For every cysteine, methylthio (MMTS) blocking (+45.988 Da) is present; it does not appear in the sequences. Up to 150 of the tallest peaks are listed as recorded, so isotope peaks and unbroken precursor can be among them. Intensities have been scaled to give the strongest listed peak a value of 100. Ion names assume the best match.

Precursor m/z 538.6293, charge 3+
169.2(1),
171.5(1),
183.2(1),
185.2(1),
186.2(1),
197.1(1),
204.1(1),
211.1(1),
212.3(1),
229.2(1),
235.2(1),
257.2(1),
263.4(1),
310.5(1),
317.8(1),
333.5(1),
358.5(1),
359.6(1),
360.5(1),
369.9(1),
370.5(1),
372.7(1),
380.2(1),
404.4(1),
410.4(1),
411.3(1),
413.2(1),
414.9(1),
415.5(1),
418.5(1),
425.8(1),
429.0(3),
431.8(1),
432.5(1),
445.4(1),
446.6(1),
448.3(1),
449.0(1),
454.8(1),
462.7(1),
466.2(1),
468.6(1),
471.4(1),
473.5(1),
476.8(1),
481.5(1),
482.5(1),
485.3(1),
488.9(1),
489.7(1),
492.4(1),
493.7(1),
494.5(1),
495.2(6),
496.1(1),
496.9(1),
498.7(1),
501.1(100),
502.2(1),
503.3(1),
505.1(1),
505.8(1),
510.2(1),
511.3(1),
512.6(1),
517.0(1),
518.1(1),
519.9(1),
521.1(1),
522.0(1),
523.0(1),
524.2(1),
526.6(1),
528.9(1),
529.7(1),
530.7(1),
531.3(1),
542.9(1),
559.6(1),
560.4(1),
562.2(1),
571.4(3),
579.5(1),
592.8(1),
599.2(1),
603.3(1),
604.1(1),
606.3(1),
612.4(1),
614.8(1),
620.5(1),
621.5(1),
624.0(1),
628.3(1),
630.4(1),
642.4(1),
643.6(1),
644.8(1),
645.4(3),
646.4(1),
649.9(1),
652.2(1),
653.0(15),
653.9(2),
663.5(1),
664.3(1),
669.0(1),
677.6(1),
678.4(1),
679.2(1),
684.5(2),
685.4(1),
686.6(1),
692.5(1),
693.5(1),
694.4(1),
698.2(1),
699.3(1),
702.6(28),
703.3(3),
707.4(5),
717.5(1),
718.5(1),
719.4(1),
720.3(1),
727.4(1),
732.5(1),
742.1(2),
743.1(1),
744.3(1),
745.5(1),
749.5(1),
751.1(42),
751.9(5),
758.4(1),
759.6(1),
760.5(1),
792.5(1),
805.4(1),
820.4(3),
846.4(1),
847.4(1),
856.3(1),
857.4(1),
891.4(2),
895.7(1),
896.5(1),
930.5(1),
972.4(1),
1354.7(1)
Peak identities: y6 = 645.4 | y10 2+ = 571.4 | y11 2+ = 653.0 | y12 2+ = 702.6 | y13 2+ = 751.1 | y13 3+ = 501.1 | b7 2+ = 429.0 | y13-H2O 2+ = 742.1 | y6 isotope = 646.4
Likeliest peptide: IPVYMDHLNLTGLK
Confidence in the match: 99%
Mods: none; Molecular formula: C74H120N18O20S; Calculated monoisotopic mass: 1612.8647 Da; Share of listed intensity explained: 70%

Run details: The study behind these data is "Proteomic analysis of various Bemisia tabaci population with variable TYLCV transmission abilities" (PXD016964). The specimen is from Bemisia tabaci. Experimental condition: material: whole adult insects; medium: cotton seedlings. The protein sample was treated with trypsin for digestion. Measured on LTQ Orbitrap Velos. Fragments were measured at unit resolution, so match them within 0.5 m/z.